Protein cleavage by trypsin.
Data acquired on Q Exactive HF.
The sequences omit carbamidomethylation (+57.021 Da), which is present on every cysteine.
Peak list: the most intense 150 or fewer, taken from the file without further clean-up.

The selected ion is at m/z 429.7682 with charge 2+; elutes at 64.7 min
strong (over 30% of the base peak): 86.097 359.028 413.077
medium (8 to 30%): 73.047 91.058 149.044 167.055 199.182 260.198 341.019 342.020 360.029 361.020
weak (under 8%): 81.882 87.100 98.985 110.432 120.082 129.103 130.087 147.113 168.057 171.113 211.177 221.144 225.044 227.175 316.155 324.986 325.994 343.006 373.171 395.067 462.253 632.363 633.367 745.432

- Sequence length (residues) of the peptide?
  Peptide length = 8 residues.

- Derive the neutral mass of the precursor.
  The expression (m/z − 1.00728) × 2 evaluates to 857.522 Da.

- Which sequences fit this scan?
  ILGISDLK [firm, 99%]

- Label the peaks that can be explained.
  m/z 147.11: y1 +K
m/z 260.20: y2 +L
m/z 462.25: y4 +SD
m/z 632.36: y6 +GI
m/z 227.18: b2 +IL
m/z 129.10: y1-H2O
m/z 130.09: y1-NH3
m/z 199.18: a2
m/z 86.10: imm L/I
m/z 87.10: imm L/I isotope
m/z 633.37: y6 isotope

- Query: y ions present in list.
  y1, y2, y4 and y6.

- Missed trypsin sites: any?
  Missed sites: 0.

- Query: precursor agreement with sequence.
  By calculation the m/z is 429.7684, which means an error of -0.4 ppm.